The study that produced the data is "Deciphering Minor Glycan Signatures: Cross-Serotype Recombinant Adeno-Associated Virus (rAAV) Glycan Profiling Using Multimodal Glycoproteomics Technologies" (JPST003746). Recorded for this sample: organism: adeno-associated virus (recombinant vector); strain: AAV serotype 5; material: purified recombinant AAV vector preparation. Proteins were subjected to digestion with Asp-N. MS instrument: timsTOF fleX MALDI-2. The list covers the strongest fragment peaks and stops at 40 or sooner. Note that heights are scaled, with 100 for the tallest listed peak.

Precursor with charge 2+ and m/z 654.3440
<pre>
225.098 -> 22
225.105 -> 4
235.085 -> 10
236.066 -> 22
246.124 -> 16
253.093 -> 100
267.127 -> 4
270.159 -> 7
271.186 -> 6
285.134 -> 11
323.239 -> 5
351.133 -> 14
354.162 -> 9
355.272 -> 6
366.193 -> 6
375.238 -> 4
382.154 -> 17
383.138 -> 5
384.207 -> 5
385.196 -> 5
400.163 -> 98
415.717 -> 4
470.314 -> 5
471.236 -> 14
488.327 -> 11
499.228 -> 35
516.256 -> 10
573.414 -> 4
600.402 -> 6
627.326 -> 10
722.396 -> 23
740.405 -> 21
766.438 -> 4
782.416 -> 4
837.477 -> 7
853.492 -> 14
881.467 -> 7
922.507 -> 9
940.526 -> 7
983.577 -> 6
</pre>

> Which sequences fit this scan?
DHFVKLISWY (secure, 99%)

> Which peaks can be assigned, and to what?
{"225.098": "a2", "235.085": "b2-H2O", "253.093": "b2", "285.134": "HF internal", "355.272": "KLI internal", "375.238": "FVK internal", "382.154": "b3-H2O", "400.163": "b3", "471.236": "a4", "488.327": "FVKL internal", "499.228": "b4", "627.326": "b5", "722.396": "b6-H2O", "740.405": "b6", "853.492": "b7", "922.507": "b8-H2O", "940.526": "b8"}